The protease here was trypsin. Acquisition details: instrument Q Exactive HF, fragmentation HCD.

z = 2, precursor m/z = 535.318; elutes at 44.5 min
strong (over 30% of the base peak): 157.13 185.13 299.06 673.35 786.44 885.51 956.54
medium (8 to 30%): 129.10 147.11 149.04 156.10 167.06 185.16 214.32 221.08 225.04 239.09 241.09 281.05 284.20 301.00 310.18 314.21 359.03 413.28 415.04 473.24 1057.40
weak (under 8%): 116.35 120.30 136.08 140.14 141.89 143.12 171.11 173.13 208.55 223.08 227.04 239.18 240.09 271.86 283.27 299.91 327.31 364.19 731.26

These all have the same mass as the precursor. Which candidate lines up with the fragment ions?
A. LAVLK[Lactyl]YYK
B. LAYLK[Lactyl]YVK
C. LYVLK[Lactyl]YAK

A, that is, LAVLK[Lactyl]YYK. The number of matched b and y ions is 9 for A, 4 for B and 2 for C.

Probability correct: 90%
Annotated peaks: 129.10 y1-H2O | 136.08 immonium Y | 143.12 int AV-CO | 147.11 y1 | 157.13 a2 | 171.11 int AV | 185.13 b2 | 284.20 b3 | 310.18 y2 | 314.21 int LK[Lactyl] | 364.19 int K[Lactyl]Y | 413.28 int VLK[Lactyl] | 473.24 y3 | 673.35 y4 | 786.44 y5 | 885.51 y6 | 956.54 y7